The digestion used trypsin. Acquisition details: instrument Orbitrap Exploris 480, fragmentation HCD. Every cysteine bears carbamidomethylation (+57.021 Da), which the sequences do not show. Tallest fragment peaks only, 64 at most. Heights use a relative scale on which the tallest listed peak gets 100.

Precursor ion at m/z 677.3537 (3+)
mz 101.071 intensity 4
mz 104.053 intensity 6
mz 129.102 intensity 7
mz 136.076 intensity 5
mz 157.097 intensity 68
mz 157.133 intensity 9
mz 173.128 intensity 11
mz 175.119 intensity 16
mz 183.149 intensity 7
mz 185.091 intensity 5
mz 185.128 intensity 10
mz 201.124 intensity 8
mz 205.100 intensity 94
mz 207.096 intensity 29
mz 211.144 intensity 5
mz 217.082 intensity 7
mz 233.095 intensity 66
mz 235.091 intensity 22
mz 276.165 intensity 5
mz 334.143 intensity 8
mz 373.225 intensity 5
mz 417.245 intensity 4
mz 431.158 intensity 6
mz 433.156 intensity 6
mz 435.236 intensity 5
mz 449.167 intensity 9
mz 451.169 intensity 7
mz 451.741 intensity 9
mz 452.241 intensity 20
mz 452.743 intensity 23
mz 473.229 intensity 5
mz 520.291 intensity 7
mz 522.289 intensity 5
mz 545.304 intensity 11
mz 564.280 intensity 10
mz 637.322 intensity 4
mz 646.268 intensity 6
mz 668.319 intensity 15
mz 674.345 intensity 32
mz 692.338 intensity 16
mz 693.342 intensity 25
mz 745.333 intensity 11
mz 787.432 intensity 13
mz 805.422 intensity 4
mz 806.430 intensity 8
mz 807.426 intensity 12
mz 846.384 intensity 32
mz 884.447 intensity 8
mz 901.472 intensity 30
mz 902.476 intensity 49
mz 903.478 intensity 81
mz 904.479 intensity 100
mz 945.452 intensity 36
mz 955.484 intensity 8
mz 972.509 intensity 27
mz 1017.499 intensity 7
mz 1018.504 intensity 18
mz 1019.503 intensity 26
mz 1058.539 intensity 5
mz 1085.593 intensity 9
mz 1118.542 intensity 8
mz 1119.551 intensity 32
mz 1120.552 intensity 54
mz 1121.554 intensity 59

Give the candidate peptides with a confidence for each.
TVSKDDEAVLANLEQELR
Estimated confidence: 99%

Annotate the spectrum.
101.071 (Imm-Q) | 173.128 (a2) | 175.119 (y1) | 201.124 (b2) | 417.245 (y3) | 473.229 (b9²⁺) | 545.304 (y4) | 674.345 (y5) | 787.432 (y6) | 846.384 (b8) | 884.447 (y7-NH3) | 901.472 (y7) | 945.452 (b9) | 955.484 (y8-NH3) | 972.509 (y8) | 1058.539 (b10) | 1085.593 (y9)
Probably mixed in: TMTDPLGDMLTR/2 at m/z 675.82, with 233.095 (b2) | 276.165 (y2) | 334.143 (b3) | 449.167 (b4) | 520.291 (y4) | 692.338 (y6) | 805.422 (y7) | 902.476 (y8) | 1017.499 (y9)